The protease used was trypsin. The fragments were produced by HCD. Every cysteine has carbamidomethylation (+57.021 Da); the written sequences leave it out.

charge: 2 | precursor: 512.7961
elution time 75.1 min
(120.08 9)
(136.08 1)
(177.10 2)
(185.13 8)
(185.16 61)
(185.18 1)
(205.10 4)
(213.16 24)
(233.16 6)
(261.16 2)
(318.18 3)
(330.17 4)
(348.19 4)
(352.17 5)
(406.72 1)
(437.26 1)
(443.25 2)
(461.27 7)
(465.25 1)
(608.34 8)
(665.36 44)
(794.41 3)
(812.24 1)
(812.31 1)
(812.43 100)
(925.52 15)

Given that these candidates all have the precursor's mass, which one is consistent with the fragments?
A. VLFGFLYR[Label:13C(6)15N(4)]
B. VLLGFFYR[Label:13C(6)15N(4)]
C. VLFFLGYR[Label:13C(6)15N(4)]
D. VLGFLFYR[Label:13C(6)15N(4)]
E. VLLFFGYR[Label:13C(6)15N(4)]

The answer is A. Compare the matched b and y ions: 9 for A, 6 for B, 7 for C, 7 for D and 6 for E.

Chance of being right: 99%
What each peak is: Imm-F = 120.08; Imm-Y = 136.08; internal FG-CO = 177.10; y1 = 185.13; a2 = 185.16; internal FG = 205.10; b2 = 213.16; internal LF-CO = 233.16; internal LF = 261.16; internal LFG = 318.18; y2 = 348.19; internal FGF = 352.17; y6 2+ = 406.72; y3 = 461.27; internal LFGF = 465.25; y4 = 608.34; y5 = 665.36; y6 = 812.43; y7 = 925.52